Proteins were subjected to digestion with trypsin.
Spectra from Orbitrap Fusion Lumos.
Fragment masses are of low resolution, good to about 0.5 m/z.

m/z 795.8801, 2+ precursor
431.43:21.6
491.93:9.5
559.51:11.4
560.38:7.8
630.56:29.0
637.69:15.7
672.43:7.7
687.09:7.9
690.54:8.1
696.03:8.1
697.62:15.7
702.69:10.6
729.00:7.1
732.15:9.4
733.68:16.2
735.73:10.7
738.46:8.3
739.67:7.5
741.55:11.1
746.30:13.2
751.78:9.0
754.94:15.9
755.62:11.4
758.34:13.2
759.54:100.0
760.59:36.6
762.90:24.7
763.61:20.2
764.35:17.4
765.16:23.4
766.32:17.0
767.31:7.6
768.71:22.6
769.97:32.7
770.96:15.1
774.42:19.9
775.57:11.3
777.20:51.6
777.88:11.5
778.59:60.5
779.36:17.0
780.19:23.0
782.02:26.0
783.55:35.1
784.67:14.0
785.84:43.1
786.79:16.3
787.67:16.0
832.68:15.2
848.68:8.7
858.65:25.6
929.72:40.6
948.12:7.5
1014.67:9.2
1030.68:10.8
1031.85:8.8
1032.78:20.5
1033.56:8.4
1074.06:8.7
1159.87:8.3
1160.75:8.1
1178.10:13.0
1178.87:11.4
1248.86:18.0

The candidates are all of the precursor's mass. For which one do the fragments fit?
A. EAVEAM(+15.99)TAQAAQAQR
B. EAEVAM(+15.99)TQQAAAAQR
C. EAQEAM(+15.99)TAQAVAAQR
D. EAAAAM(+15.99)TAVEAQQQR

(D)
Matched b and y ions: 1 for A, 1 for B, 3 for C and 13 for D.

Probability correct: 99%
Peak assignments: 431.43 (y3), 559.51 (y4), 630.56 (y5), 687.09 (y13-18(2+)), 696.03 (y13(2+)), 741.55 (y6-18), 759.54 (y6), 760.59 (y6 13C), 832.68 (b9), 858.65 (y7), 929.72 (y8), 1014.67 (b11-18), 1030.68 (y9), 1031.85 (y9 13C), 1032.78 (b11), 1248.86 (y11)